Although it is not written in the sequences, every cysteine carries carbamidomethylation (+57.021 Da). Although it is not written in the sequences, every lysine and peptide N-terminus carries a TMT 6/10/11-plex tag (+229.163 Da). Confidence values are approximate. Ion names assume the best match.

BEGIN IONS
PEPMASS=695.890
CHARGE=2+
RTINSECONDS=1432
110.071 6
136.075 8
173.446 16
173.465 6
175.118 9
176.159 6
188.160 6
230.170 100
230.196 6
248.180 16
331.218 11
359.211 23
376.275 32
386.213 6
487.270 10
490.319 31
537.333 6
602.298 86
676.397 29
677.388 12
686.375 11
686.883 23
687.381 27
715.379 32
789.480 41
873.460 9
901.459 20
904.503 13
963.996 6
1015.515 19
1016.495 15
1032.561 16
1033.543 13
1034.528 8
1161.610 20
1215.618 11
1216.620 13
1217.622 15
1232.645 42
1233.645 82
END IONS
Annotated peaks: intact tag at 230.170, b3 at 602.298, y4 at 789.480, y1 at 376.275, b4 at 715.379, y2 at 490.319, y3 at 676.397, parent-NH3++ at 687.381, parent-H2O++ at 686.883, b1 at 359.211, b5 at 901.459, b6 at 1015.515, y6 at 1032.561, y5 at 904.503, a1 at 331.218, b2 at 487.270, a5 at 873.460
Rank 1: EQDLWNK
Conf.: 0.99
Modifications: only the fixed ones
Formula: C57[13C]8H101N13[15N]2O18
Explained intensity: 61%
Cleavages seen: 6 of 6
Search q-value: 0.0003
Precursor neutral mass: 1389.765 Da

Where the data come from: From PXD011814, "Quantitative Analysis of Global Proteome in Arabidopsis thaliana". Sample origin: Arabidopsis thaliana. Protein cleavage by trypsin. Spectra were recorded on Q Exactive using HCD fragmentation.